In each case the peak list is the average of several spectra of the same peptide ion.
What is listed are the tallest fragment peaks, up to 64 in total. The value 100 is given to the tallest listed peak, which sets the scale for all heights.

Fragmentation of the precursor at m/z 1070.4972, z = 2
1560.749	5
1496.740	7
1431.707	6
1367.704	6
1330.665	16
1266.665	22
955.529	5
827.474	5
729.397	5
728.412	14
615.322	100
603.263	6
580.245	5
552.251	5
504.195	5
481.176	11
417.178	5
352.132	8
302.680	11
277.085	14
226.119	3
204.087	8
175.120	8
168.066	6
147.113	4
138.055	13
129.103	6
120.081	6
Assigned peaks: y1 at 175.12; y7 at 615.32; y8 at 728.41; y9 at 827.47; y10 at 955.53; y13 at 1330.67; y14 at 1431.71; y15 at 1560.75; b3 at 352.13; b4 at 481.18; b5 at 580.25; y13-CH4SO at 1266.67; y14-CH4SO at 1367.70; y15-CH4SO at 1496.74; b4-CH4SO at 417.18; a5 at 552.25; internal-M[+15.9949]E at 277.09; internal-PMM[+15.9949]Q at 504.20; internal-PMM[+15.9949]QV at 603.26; immonium F at 120.08
Proposed sequence: GFM[+15.9949]EVETPMM[+15.9949]QVIPGGASAR - 50% / GFM[+15.9949]EVETPM[+15.9949]MQVIPGGASAR - 50%
Localization is not certain.
Protein: Lysine--tRNA ligase, heat inducible (lysU, P0A8N5)
Residues: 202-221
Species: Escherichia coli

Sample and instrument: The specimen is from Escherichia coli. Precursor fragmentation: HCD.